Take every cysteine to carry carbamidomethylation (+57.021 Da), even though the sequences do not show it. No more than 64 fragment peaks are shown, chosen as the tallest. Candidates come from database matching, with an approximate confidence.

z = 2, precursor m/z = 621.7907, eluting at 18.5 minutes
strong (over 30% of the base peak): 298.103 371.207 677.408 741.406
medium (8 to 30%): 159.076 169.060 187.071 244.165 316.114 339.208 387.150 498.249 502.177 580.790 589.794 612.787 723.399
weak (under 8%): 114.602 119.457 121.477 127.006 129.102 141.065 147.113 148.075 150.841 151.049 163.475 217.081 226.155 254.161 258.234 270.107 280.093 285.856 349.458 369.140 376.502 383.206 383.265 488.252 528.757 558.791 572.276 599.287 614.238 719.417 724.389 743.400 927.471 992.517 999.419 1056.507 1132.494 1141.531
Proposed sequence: [Acetyl]-GSEADPRPM[Oxidation]PK [very likely]
Modifications: acetylation on the N-terminus and oxidation on M9 | Elemental formula: C51H83N15O19S | Backbone bonds with an ion: 8 of 10 | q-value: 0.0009 | Protein: NADH dehydrogenase subunit G (nuoG, A5FKK1) | Location: 57-67 | Organism: Flavobacterium johnsoniae | Residues whose order the peaks leave open: P6-R7, P8-M9
Assignments:
| m/z | ion |
|---|---|
| 741.406 | y6 |
| 371.207 | y6(2+) |
| 677.408 | y6-CH4SO |
| 298.103 | b3-H2O |
| 169.060 | b2-H2O |
| 316.114 | b3 |
| 589.794 | p-CH4SO(2+) |
| 339.208 | y6-CH4SO(2+) |
| 244.165 | y2 |
| 612.787 | p-H2O(2+) |
| 498.249 | int PRPM[Oxidation] |
| 502.177 | b5 |
| 187.071 | b2 |
| 387.150 | b4 |
| 159.076 | a2 |
| 254.161 | int PR |
| 226.155 | y2-H2O |
| 999.419 | b9 |
| 927.471 | y8 |
| 129.102 | y1-H2O |
| 488.252 | y4 |
| 992.517 | y9-CH4SO |
| 528.757 | y9(2+) |
| 1056.507 | y9 |
| 217.081 | int SE |
| 572.276 | y10(2+) |
| 369.140 | b4-H2O |
| 147.113 | y1 |

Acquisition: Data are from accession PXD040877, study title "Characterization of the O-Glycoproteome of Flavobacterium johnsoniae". The sample was obtained from Flavobacterium johnsoniae UW101. Recorded for this sample: strain: UW101; extract: SDS-PAGE gel bands, trypsin digest. The protease used was trypsin. Note that the instrument was Orbitrap Fusion Lumos.